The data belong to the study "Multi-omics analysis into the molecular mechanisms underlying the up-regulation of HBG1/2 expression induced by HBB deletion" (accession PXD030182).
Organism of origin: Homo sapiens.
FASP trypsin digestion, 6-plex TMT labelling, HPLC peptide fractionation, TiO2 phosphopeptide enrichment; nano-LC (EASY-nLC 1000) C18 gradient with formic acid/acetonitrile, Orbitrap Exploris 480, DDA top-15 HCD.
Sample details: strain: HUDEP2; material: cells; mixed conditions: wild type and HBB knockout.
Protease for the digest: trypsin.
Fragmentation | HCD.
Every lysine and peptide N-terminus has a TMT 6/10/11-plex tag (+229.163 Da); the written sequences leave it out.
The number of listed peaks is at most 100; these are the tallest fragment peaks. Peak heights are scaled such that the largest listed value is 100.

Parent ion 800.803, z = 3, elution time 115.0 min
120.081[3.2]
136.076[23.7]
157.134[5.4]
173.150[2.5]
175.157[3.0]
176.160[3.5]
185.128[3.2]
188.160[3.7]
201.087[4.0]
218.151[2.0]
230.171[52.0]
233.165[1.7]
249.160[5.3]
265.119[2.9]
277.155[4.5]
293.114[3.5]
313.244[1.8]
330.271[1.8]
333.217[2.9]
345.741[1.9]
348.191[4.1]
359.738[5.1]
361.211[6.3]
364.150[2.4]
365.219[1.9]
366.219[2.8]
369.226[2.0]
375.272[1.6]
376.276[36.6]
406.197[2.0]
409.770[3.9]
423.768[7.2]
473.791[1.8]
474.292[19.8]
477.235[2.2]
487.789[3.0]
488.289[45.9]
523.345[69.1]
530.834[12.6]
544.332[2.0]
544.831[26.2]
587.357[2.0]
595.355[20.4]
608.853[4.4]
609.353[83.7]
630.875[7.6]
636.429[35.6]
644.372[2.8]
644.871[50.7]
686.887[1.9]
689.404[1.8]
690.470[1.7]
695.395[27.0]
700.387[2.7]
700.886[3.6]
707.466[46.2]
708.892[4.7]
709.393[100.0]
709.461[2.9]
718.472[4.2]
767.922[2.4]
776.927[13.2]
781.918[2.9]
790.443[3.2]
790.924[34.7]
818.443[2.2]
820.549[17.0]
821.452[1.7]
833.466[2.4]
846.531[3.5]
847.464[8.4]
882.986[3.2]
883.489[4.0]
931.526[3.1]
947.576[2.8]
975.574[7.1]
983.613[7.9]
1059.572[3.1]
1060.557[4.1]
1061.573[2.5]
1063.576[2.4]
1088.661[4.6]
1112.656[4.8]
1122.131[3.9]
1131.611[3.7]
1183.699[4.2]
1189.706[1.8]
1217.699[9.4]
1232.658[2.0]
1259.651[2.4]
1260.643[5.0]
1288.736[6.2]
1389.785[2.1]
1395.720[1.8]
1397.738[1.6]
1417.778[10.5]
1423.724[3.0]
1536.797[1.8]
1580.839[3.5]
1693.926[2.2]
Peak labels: 709.393 [b8^2+], 609.353 [b6^2+], 523.345 [y2], 230.171 [tag ion], 644.871 [b7^2+], 707.466 [y4], 488.289 [b4^2+], 376.276 [y1], 636.429 [y3], 790.924 [b9^2+], 544.831 [b5^2+], 136.076 [imm Y], 820.549 [y5], 1417.778 [b8], 1217.699 [b6], 847.464 [b10^2+], 983.613 [y6], 423.768 [b3^2+], 975.574 [b4], 361.211 [b1], 1288.736 [b7], 157.134 [int LA-CO], 249.160 [int YL-CO], 359.738 [b2^2+], 1112.656 [y7], 1088.661 [b5], 277.155 [int YL], 1183.699 [y8], 718.472 [b2], 348.191 [int YLA], 201.087 [int EA], 883.489 [b11^2+ 13C], 700.886 [b8-NH3^2+], 846.531 [b3], 293.114 [int EY], 1580.839 [b9], 882.986 [b11^2+], 185.128 [int LA], 120.081 [imm F], 781.918 [b9-H2O^2+], 333.217 [a1], 265.119 [int EY-CO], 947.576 [a4], 700.387 [b8-H2O^2+], 364.150 [int AEY], 477.235 [int AEYL], 1693.926 [b10], 1389.785 [a8], 406.197 [int EYL], 1189.706 [a6], 690.470 [a2]
First choice: MKQELEAEYLAIFK
Estimated probability: 0.99
Lower-ranked matches: -
Monoisotopic mass: 2399.3743 Da
Bonds covered: 13 of 13
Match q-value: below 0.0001
Measured neutral mass: 2399.387 Da
Stretches of unproven order: none